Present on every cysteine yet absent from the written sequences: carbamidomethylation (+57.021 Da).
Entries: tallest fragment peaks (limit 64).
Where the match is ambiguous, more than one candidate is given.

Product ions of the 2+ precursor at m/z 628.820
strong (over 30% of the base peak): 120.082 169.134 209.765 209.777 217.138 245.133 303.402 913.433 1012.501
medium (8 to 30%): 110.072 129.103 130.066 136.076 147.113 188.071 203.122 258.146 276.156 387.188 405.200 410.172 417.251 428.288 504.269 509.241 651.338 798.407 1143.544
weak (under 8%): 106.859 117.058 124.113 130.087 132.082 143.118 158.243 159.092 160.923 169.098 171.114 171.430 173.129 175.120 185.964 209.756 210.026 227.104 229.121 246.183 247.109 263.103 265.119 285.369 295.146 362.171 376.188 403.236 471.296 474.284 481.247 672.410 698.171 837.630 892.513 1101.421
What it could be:
  LMVDFFVEEK (99%)
Modified residues: none
Chemical formula: C59H89N11O17S
Share of listed intensity explained: 49%
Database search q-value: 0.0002
From protein: Hydroxysteroid dehydrogenase-like protein 2 (Hsdl2, Q9VB10)
Protein's organism: Drosophila melanogaster
Neutral mass: 1255.625 Da
Residues whose order the peaks leave open: none
Identified fragments: 120.082 -> F immonium, 129.103 -> y1-H2O, 130.087 -> y1-NH3, 147.113 -> y1, 217.138 -> a2, 229.121 -> internal VE, 245.133 -> b2, 258.146 -> y2-H2O, 263.103 -> internal DF, 276.156 -> y2, 295.146 -> internal FF, 362.171 -> internal VDF, 376.188 -> internal FVE, 387.188 -> y3-H2O, 405.200 -> y3, 410.172 -> internal DFF, 504.269 -> y4, 509.241 -> internal VDFF, 651.338 -> y5, 798.407 -> y6, 913.433 -> y7, 1012.501 -> y8, 1143.544 -> y9

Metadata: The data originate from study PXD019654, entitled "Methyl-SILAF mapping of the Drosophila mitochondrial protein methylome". Organism: Drosophila melanogaster. Proteins were digested with trypsin. Fragmentation = HCD.